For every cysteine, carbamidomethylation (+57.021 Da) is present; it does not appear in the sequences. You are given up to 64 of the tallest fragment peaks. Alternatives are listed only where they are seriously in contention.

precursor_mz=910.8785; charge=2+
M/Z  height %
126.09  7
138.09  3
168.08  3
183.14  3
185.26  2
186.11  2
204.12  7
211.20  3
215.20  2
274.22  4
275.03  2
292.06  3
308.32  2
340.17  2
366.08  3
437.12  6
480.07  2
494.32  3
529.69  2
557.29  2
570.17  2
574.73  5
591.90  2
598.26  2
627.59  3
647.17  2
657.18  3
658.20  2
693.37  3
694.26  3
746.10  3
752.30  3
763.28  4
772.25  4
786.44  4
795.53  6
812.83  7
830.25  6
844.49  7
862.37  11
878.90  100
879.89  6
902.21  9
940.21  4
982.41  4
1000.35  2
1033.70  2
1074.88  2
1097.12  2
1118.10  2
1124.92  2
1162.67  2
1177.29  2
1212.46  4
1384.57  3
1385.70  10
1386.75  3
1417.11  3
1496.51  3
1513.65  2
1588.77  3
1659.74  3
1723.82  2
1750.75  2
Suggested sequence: PPLEGDDDTSRM(ox)EEVD
ID confidence: near certain
Chemical formula: C72H113N19O34S | Calculated monoisotopic mass: 1819.7418 Da | Precursor error: +0.4 ppm | Cleavages seen: 8 of 15 | Taxon: Danio rerio | Observed mass: 1819.742 Da | Specificity: one end was not made by the enzyme
Ions assigned: 308.32 b3, 437.12 b4, 494.32 b5, 862.37 y15^2+, 902.21 prec-H2O^2+, 940.21 b9, 982.41 y8, 1212.46 y10, 1384.57 y12, 1496.51 y13-NH3, 1513.65 y13, 1588.77 b14, 1659.74 a15, 1723.82 y15

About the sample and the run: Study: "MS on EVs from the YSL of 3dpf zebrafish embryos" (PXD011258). Sample origin: Danio rerio. The sample: material: extracellular vesicles. Digestion of the proteins employed trypsin. Mass spectrometer LTQ Orbitrap, fragmentation HCD. Fragments were measured at unit resolution, so match them within 0.5 m/z.